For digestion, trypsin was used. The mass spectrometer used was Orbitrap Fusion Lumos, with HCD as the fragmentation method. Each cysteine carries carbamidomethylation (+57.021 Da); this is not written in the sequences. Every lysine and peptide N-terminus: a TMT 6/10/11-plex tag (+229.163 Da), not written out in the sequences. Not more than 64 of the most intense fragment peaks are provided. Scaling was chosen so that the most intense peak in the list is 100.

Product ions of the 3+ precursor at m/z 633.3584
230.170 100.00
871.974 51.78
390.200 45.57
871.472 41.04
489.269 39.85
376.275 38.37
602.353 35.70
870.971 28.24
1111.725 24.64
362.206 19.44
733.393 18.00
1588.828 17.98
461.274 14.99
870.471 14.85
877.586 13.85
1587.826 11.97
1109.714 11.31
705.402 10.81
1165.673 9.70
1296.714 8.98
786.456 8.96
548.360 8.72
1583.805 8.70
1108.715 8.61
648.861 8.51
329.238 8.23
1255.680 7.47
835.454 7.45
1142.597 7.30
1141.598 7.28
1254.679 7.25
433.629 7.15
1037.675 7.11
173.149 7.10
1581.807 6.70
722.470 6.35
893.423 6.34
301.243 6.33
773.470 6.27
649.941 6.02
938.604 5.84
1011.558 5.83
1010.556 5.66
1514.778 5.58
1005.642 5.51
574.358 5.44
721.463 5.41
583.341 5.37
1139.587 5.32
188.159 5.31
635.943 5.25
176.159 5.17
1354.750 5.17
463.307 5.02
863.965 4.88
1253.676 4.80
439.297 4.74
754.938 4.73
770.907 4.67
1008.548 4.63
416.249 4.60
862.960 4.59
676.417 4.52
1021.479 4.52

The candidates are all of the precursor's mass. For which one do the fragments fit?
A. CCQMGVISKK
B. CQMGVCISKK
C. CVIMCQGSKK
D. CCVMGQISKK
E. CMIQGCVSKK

C fits best. Totals of matched b and y ions: 3 for A, 3 for B, 16 for C, 3 for D and 3 for E.

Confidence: very strong
Explained peaks: 230.17 -> cleaved tag | 362.21 -> a1 | 376.28 -> y1 | 390.20 -> b1 | 439.30 -> y4²⁺ | 461.27 -> a2 | 489.27 -> b2 | 574.36 -> a3 | 583.34 -> y6²⁺ | 602.35 -> b3 | 648.86 -> y7²⁺ | 705.40 -> y8²⁺ | 733.39 -> b4 | 754.94 -> y9²⁺ | 877.59 -> y4 | 893.42 -> b5 | 1005.64 -> y5 | 1021.48 -> b6 | 1165.67 -> y6 | 1296.71 -> y7